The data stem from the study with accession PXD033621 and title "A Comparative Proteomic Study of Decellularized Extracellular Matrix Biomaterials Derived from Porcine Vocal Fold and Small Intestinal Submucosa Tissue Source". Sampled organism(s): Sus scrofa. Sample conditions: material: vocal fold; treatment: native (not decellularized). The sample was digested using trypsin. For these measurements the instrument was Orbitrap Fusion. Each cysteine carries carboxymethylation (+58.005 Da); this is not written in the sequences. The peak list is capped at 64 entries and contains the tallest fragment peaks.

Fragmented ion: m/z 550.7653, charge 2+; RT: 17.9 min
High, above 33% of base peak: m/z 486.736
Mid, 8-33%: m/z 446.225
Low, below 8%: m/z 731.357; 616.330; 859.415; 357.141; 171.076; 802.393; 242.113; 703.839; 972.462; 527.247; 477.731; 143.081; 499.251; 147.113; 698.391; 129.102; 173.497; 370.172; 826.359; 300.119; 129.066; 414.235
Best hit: QPHPGGDHAGK (good)
Modified residues: none | Share of listed intensity explained: 61% | Protein: Dihydropteridine reductase (A0A8D1LGS3) | Residues: 187-197 | Order not fixed by the main ion series: P2-H8, A9-G10
What each peak is:
486.74  y10^2+
972.46  y10
477.73  y10-H2O^2+
147.11  y1
129.10  y1-H2O
826.36  b8
129.07  int. AG